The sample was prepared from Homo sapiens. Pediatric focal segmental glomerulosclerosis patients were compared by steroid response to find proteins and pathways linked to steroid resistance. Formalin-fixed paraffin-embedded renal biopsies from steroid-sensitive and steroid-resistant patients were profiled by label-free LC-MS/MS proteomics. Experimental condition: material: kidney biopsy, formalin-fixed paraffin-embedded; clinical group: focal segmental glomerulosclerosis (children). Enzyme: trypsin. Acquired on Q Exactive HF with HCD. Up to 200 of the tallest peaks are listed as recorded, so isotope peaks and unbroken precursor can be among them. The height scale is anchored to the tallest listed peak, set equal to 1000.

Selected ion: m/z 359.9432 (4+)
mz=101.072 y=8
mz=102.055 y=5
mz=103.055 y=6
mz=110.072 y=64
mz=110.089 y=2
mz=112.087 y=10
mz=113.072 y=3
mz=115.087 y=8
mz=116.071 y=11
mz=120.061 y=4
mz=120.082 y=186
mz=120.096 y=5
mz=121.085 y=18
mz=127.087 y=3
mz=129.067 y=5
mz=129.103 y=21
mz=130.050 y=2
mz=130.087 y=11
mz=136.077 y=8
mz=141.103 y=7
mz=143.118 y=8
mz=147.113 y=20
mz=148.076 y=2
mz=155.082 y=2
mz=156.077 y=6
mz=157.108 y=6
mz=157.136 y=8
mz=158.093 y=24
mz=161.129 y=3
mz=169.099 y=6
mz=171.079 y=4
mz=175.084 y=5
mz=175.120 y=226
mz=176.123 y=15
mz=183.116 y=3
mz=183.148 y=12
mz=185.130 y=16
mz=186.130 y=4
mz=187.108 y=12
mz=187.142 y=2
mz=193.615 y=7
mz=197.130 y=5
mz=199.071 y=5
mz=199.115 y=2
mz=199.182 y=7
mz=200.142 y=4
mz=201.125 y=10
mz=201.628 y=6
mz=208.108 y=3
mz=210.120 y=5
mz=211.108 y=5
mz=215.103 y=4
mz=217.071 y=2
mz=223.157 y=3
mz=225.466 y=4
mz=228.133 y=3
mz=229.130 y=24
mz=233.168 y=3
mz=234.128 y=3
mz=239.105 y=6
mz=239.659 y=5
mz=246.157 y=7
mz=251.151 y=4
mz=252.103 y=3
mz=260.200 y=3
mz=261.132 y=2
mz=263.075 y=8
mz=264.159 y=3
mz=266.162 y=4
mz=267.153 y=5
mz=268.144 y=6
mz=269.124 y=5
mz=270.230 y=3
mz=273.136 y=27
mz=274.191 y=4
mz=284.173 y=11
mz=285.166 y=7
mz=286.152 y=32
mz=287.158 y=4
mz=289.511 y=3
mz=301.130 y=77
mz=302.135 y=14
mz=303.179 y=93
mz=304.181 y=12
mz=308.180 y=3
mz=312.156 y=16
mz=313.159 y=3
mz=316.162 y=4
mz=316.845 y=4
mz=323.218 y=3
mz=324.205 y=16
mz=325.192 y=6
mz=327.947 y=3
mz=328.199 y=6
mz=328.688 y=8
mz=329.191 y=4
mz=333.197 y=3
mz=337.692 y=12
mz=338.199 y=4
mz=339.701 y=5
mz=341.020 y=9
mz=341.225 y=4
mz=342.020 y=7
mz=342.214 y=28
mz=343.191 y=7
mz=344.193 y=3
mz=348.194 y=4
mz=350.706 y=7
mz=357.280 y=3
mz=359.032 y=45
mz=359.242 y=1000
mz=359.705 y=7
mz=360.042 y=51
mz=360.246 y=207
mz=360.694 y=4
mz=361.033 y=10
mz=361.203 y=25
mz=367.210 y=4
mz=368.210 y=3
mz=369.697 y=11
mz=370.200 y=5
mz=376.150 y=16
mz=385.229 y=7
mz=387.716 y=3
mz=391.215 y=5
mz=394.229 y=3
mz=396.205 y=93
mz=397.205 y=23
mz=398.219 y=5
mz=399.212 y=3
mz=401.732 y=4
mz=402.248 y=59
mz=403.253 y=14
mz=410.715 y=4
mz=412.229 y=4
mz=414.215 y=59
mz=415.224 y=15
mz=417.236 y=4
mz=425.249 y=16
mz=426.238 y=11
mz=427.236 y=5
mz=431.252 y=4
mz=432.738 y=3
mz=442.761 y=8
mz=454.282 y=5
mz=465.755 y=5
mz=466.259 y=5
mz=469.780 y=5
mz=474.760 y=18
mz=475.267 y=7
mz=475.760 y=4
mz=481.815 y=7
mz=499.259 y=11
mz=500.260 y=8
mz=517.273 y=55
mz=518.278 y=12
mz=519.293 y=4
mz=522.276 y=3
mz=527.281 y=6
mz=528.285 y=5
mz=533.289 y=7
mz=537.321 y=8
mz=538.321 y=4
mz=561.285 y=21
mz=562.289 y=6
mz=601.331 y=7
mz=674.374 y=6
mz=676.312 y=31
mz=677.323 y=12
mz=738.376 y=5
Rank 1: M(ox)DLLPLHM(ox)GLHK
Match confidence: high, 90%
Elemental formula: C63H105N17O17S2 | Error: +8.4 ppm | Bonds covered: 8 of 11 | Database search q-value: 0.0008 | Protein's organism: Homo sapiens
Ion assignments:
147.113,y(1)+
284.173,y(2)+
454.282,y(4)+
738.376,y(6)+
369.697,y(6)++
426.238,y(7)++
474.760,y(8)++
316.845,y(8)+++
263.075,b(2)+
376.150,b(3)+
129.103,y(1)-H2O+
130.087,y(1)-NH3+
266.162,y(2)-H2O+
537.321,y(5)-CH4SO+
674.374,y(6)-CH4SO+
337.692,y(6)-CH4SO++
442.761,y(8)-CH4SO++
199.071,b(2)-CH4SO+
312.156,b(3)-CH4SO+
110.072,imm(H)
313.159,b(3)-CH4SO+ isotope
370.200,y(6)++ isotope
538.321,y(5)-CH4SO+ isotope
Likely interfering peptide: HYLFDVQR (3+, m/z 359.86): y(1)+ 175.120, b(2)+ 301.130, y(2)+ 303.179, y(3)+ 402.248, b(3)+ 414.215, y(4)+ 517.273, b(4)+ 561.285, b(5)+ 676.312